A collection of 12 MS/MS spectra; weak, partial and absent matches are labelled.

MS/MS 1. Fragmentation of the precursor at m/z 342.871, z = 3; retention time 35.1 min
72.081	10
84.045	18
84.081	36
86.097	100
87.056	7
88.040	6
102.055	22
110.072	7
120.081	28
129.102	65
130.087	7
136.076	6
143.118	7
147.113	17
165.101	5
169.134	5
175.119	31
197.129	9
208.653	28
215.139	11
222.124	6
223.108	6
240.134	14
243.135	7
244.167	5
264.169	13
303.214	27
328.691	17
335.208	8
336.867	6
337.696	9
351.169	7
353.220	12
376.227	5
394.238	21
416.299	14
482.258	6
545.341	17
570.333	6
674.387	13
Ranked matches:
  (-18.01)-EKLEELKR (confidence 0.70)
Fragment assignments: 84.05 = a1; 84.08 = immonium K-NH3; 86.10 = immonium L/I; 102.06 = immonium E; 175.12 = y1; 208.65 = y3++; 215.14 = int. LE-CO; 222.12 = b2-H2O; 223.11 = b2-NH3; 240.13 = b2; 243.14 = int. LE; 264.17 = y4-H2O++; 303.21 = y2; 328.69 = y5-H2O++; 335.21 = b3-H2O; 336.87 = precursor-H2O+++; 337.70 = y5++; 353.22 = b3; 394.24 = y6++; 416.30 = y3; 482.26 = b4; 545.34 = y4; 674.39 = y5

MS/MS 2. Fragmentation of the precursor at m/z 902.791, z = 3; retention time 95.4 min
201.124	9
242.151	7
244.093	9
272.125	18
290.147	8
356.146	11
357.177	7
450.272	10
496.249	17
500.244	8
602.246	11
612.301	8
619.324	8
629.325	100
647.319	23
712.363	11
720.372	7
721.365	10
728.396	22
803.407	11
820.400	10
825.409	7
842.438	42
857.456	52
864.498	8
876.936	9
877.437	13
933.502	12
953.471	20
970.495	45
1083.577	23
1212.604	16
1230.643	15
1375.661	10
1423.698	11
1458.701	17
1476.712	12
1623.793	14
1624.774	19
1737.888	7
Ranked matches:
  (-18.01)-EKPYFPIPEEYTFIQNVPLEDR (confidence 0.35)
Fragment assignments: 242.15 = int. IQ; 290.15 = y2; 356.15 = int. PEE; 612.30 = y5-NH3; 619.32 = a5; 629.33 = y5; 647.32 = b5; 728.40 = y6; 803.41 = y13-H2O++; 825.41 = y7-NH3; 842.44 = y7; 857.46 = b7; 953.47 = y8-NH3; 970.50 = y8; 1083.58 = y9; 1212.60 = b10; 1230.64 = y10; 1375.66 = b11; 1458.70 = b12-H2O; 1476.71 = b12

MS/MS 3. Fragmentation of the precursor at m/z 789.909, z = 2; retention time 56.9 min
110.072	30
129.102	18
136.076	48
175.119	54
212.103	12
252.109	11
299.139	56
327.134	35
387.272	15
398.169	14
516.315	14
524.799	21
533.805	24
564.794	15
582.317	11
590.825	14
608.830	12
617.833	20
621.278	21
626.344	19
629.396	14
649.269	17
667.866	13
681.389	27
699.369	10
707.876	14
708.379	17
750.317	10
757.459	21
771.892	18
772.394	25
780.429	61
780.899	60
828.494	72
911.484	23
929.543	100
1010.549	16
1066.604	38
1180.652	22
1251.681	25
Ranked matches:
  YYANHTAQIEIVR via the M+1 peak (confidence 0.99)
Fragment assignments: 110.07 = immonium H; 136.08 = immonium Y; 175.12 = y1; 252.11 = int. NH; 299.14 = a2; 327.13 = b2; 387.27 = y3; 398.17 = b3; 516.32 = y4; 524.80 = y9-H2O++; 533.81 = y9++; 582.32 = y10-NH3++; 590.83 = y10++; 617.83 = y11-NH3++; 621.28 = a5; 626.34 = y11++; 629.40 = y5; 649.27 = b5; 699.37 = y12-NH3++; 707.88 = y12++; 708.38 = y12++ M+1; 750.32 = b6; 757.46 = y6; 780.90 = precursor-NH3++; 828.49 = y7; 929.54 = y8; 1066.60 = y9; 1180.65 = y10; 1251.68 = y11

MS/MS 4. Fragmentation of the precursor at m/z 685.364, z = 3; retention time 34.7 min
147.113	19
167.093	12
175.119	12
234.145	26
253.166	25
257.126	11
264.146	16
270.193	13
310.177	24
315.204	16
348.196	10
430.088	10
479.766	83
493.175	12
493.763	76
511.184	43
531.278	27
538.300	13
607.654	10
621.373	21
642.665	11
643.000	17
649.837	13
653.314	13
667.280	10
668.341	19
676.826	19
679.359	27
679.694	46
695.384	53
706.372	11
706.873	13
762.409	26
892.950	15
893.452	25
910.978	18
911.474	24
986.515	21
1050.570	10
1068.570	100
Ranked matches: no peptide assigned

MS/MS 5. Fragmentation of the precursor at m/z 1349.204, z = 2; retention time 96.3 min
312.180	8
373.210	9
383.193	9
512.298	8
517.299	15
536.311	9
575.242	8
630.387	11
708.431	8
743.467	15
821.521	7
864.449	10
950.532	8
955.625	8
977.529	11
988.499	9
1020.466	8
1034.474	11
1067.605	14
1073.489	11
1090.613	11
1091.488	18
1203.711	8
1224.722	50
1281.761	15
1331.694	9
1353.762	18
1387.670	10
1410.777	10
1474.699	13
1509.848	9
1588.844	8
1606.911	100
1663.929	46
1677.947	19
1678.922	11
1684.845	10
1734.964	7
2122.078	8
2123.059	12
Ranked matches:
  (+57.02)-ITFTGEADQAPGVEPGDIVLLLQEK (confidence 0.30)
Fragment assignments: 383.19 = int. PGVE; 517.30 = y4; 630.39 = y5; 743.47 = y6; 955.63 = y8; 1020.47 = b9; 1073.49 = b10-H2O; 1224.72 = y11; 1353.76 = y12; 1509.85 = y14; 1606.91 = y15; 1677.95 = y16

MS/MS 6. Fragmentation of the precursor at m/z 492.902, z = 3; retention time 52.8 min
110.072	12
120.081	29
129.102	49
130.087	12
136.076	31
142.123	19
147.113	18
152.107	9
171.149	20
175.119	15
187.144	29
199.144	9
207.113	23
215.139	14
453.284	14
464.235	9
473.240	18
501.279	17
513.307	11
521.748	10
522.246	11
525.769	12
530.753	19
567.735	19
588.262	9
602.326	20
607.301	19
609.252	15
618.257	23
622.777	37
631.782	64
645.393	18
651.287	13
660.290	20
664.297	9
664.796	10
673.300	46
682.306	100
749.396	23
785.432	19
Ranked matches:
  LTSDDVKEQIYK, carrying a calcium ion in place of two protons (+37.947 Da) at an undetermined site (confidence 0.90)
Fragment assignments: 129.10 = y1-H2O; 130.09 = y1-NH3; 136.08 = immonium Y; 147.11 = y1; 187.14 = a2; 215.14 = b2; 464.24 = y7-H2O++; 473.24 = y7++; 521.75 = y8-H2O++; 522.25 = y8-H2O++ M+1; 530.75 = y8++; 588.26 = y9++; 622.78 = y10-H2O++; 631.78 = y10++; 673.30 = y11-H2O++; 682.31 = y11++

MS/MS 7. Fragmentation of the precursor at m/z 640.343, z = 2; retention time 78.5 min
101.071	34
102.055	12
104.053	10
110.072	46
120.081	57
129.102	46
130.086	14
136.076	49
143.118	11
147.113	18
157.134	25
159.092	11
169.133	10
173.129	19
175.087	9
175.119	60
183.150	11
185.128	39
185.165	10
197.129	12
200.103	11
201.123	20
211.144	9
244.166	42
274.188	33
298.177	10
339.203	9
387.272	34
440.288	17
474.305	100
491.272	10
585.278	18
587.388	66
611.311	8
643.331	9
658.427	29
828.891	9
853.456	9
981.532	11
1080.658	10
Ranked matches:
  LAAQSC(+47.98)ALSLVR (confidence 0.85)
Fragment assignments: 101.07 = immonium Q; 157.13 = a2; 175.12 = y1; 185.13 = b2; 274.19 = y2; 387.27 = y3; 474.31 = y4; 587.39 = y5; 658.43 = y6

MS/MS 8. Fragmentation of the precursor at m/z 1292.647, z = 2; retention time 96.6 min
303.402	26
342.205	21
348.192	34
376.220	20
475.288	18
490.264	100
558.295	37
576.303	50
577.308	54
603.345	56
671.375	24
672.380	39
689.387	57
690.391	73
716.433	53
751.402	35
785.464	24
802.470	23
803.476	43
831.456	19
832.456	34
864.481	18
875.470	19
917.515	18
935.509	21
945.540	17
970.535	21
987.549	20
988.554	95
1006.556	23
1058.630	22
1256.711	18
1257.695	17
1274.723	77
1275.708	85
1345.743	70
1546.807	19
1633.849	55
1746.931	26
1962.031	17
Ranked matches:
  MSEFQSQISSNPELAAIFESIQK (confidence 0.90)
Fragment assignments: 475.29 = y4; 751.40 = y6; 864.48 = y7; 917.52 = y8-H2O; 935.51 = y8; 988.55 = y9-H2O; 1006.56 = y9; 1345.74 = y12; 1546.81 = y14; 1633.85 = y15; 1746.93 = y16; 1962.03 = y18

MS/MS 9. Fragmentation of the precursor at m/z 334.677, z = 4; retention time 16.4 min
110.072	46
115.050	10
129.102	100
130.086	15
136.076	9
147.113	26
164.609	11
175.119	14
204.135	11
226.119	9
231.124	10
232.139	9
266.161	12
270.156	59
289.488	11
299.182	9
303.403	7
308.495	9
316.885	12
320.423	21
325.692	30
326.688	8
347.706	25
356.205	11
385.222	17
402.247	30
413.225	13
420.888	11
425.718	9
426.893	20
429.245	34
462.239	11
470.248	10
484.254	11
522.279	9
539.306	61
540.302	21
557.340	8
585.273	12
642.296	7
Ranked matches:
  GGR(+28.03)GGGGDHKPQGK (confidence 0.85)
Fragment assignments: 110.07 = immonium H; 115.05 = b2; 129.10 = y1-H2O; 130.09 = y1-NH3; 147.11 = y1; 204.14 = y2; 232.14 = y6+++; 289.49 = y8+++; 299.18 = b3; 308.50 = y9+++; 320.42 = y13++++; 347.71 = y6++; 356.21 = b4; 413.23 = b5; 426.89 = y13+++; 429.25 = y4; 462.24 = y9++; 470.25 = b6; 557.34 = y5; 642.30 = b8

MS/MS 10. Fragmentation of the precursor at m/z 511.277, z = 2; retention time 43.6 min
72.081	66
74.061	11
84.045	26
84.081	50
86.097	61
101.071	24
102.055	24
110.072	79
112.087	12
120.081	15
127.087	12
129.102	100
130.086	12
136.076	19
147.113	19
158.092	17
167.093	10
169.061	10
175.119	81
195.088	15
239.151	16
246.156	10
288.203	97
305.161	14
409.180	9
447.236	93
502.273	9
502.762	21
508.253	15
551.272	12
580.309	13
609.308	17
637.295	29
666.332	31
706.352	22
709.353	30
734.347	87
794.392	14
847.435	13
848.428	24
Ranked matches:
  (+57.02)-VREYELR (confidence 0.60)
Fragment assignments: 72.08 = immonium V; 84.05 = immonium E-H2O; 86.10 = immonium L/I; 102.06 = immonium E; 112.09 = immonium R-NH3; 129.10 = a1; 136.08 = immonium Y; 158.09 = y1-NH3; 175.12 = y1; 288.20 = y2; 502.27 = precursor-H2O++; 502.76 = precursor-NH3++; 580.31 = y4; 706.35 = a5; 709.35 = y5; 734.35 = b5; 847.44 = b6; 848.43 = y6-NH3

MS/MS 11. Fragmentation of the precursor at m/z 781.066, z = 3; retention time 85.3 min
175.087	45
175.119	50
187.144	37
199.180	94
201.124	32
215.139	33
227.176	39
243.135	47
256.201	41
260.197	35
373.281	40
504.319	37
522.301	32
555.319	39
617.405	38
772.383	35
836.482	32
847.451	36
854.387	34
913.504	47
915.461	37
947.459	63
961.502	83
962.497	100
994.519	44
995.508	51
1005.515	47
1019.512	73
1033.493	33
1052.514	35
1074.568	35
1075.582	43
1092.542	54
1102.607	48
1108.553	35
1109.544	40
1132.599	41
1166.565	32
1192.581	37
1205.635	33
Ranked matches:
  YGIIC(+71.04)M(+15.99)EDLIHEIYTVGKR via the M+1 peak (confidence 0.40)
Fragment assignments: 175.12 = y1; 836.48 = y7; 915.46 = y15-CH4SO++; 947.46 = y15++; 995.51 = y16-NH3++; 1102.61 = y9

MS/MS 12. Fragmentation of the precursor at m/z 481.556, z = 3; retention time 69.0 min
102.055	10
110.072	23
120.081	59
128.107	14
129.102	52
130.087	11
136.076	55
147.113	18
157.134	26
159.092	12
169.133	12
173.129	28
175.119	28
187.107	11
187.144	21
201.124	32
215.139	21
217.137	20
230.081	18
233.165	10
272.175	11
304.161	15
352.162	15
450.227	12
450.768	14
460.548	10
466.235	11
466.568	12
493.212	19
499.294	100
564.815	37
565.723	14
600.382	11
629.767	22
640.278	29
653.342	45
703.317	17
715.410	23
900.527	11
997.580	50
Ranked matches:
  LAPDYDALDVANK + a calcium ion in place of two protons (+37.947 Da) (site open) (confidence 0.40)
Fragment assignments: 129.10 = y1-H2O; 130.09 = y1-NH3; 136.08 = immonium Y; 147.11 = y1; 157.13 = a2; 629.77 = y11++

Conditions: organism=Homo sapiens. Recorded for this sample: material: anti-Flag immunoprecipitate from whole-cell lysate; extract: Flag affinity pull-down, SDS-PAGE gel bands. The protein sample was treated with trypsin for digestion. Which instrument and fragmentation? Q Exactive HF and HCD.